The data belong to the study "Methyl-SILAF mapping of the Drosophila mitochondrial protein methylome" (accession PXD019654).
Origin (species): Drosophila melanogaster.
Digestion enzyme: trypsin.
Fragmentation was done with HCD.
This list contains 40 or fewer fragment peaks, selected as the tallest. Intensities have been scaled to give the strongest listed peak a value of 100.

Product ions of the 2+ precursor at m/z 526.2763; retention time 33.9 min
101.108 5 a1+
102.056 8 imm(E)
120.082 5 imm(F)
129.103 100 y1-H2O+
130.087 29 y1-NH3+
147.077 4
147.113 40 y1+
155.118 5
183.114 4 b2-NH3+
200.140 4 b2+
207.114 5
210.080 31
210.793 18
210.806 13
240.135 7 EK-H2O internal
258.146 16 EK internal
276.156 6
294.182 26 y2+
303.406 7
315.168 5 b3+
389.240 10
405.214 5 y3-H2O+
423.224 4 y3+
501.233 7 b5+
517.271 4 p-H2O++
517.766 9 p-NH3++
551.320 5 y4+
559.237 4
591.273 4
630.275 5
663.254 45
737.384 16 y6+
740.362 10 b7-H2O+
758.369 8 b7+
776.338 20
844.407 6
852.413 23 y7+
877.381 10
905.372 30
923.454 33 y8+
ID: KADGEKEFK (prob. 99%)
Modifications: none
Molecular formula: C46H74N12O16
Error: +3.3 ppm
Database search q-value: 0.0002
Protein: Mitochondrial glutamate carrier 2 (GC1, Q9VGF7)
Observed mass: 1050.538 Da